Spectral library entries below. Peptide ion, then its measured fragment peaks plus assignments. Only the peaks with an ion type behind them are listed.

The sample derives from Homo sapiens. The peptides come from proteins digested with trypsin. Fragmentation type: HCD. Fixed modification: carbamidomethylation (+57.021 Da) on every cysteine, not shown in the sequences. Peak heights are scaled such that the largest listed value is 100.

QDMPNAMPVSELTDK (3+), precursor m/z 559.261
102.055 : 8% [E immonium], 104.053 : 85% [M immonium], 129.102 : 14% [y1-H2O], 130.086 : 7% [y1-NH3], 147.113 : 14% [y1], 169.133 : 37% [internal PV-CO], 197.128 : 17% [internal PV], 212.103 : 21% [internal PN],
244.092 : 8% [b2], 262.142 : 6% [y2], 283.140 : 24% [internal PNA], 284.162 : 7% [internal PVS], 330.167 : 7% [internal SEL], 363.187 : 11% [y3], 375.133 : 13% [b3], 413.200 : 14% [internal PVSE],
444.737 : 41% [y8^2], 476.272 : 11% [y4], 568.215 : 5% [b5-H2O], 569.202 : 6% [b5-NH3], 586.228 : 21% [b5], 605.312 : 6% [y5], 639.252 : 17% [b6-H2O], 640.240 : 39% [b6-NH3],
657.264 : 39% [b6], 674.333 : 6% [y6-H2O], 692.345 : 49% [y6], 788.300 : 5% [b7], 791.416 : 14% [y7], 870.454 : 6% [y8-H2O], 888.466 : 100% [y8]
Est. probability: 99%

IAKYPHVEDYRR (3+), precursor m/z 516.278
110.072 : 16% [H immonium], 136.076 : 18% [Y immonium], 157.135 : 18% [a2], 175.120 : 26% [y1], 185.130 : 11% [b2], 200.141 : 12% [internal AK], 247.647 : 26% [y3^2], 292.168 : 3% [internal KY],
313.225 : 3% [b3], 334.187 : 26% [internal PHV], 419.221 : 3% [y6^2], 454.904 : 14% [y10^3], 476.289 : 14% [b4], 478.584 : 14% [y11^3], 479.240 : 3% [y7-NH3^2], 487.744 : 15% [y7^2],
494.288 : 11% [y3], 527.269 : 8% [b9^2], 527.759 : 7% [y8-NH3^2], 536.274 : 100% [y8^2], 578.263 : 3% [internal PHVED], 608.802 : 3% [b10^2], 609.299 : 11% [y9-NH3^2], 617.806 : 54% [y9^2],
673.343 : 8% [y10-NH3^2], 681.852 : 56% [y10^2], 708.864 : 8% [y11-NH3^2], 717.372 : 66% [y11^2]
Est. probability: 99%